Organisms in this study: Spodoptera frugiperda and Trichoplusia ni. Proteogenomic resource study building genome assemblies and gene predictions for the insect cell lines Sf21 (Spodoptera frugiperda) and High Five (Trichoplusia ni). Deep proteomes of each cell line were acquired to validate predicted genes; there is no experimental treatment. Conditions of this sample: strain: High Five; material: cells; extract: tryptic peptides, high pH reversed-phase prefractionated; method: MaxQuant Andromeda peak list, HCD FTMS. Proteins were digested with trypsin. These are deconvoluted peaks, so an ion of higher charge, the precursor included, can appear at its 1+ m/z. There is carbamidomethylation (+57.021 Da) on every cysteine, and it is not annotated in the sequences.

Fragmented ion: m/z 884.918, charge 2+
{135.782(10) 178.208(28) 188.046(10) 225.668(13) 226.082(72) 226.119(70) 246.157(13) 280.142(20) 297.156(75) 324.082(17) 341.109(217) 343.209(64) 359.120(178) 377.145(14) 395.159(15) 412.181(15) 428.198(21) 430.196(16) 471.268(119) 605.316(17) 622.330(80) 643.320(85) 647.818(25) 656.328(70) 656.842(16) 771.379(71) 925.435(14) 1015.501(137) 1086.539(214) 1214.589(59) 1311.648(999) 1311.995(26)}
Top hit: ENDVPQAMLQGDQPAR
Confidence in the match: secure
Could also be: none
Modified residues: none | Molecular formula: C72H117N23O27S | Share of listed intensity explained: 89% | Bond coverage: 10 of 15 | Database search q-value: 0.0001 | Measured neutral mass: 1767.821 Da
Peak identities: {"y12+": 1311.65, "b3-H2O+": 341.11, "y10+": 1086.54, "b3+": 359.12, "y9+": 1015.50, "y4+": 471.27, "y6+": 643.32, "internal-PQA": 297.16, "b2-H2O+": 226.08, "y7+": 771.38, "y12++": 656.33, "internal-PQ": 226.12, "y3+": 343.21, "y11+": 1214.59, "y12-NH3++": 647.82, "internal-PQAM": 428.20, "internal-DQPA": 412.18, "y2+": 246.16}